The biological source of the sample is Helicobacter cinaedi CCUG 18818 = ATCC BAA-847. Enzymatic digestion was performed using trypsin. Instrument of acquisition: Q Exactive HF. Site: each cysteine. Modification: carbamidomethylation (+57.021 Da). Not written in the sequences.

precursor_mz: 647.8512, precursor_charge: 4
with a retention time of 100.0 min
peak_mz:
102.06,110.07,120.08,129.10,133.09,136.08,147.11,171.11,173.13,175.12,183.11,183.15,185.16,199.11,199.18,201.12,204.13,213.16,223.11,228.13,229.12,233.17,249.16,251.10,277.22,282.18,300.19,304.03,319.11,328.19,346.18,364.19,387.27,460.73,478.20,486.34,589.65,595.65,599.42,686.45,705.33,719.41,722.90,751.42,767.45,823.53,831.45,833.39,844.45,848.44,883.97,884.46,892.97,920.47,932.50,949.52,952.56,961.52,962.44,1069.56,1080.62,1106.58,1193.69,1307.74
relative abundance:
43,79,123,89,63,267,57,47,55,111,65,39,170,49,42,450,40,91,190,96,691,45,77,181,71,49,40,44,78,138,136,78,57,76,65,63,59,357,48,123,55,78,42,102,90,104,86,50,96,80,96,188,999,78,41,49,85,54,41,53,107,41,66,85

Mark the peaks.
y16 2+: 892.97
b2: 229.12
a2: 201.12
y16 3+: 595.65
Imm-Y: 136.08
int SY-CO: 223.11
y16-NH3 2+: 884.46
int SY: 251.10
int VI-CO: 185.16
b3: 328.19
int ISY-H2O: 346.18
y6: 686.45
y1: 175.12
y9: 1080.62
y13 2+: 751.42
y15 2+: 844.45
int NL: 228.13
y16-H2O 2+: 883.97
int VI: 213.16
y8: 952.56
y11: 1307.74
Imm-H: 110.07
int ISY: 364.19
y10: 1193.69
int PGEGH: 478.20
y4: 486.34
y3: 387.27
b10-H2O: 1069.56
y17 2+: 949.52
y5: 599.42
Imm-E: 102.06
y12 2+: 722.90
a3: 300.19

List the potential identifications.
VEVISYIPGEGHNLQEHSIVLVR
Probability correct: 99%

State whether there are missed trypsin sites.
None.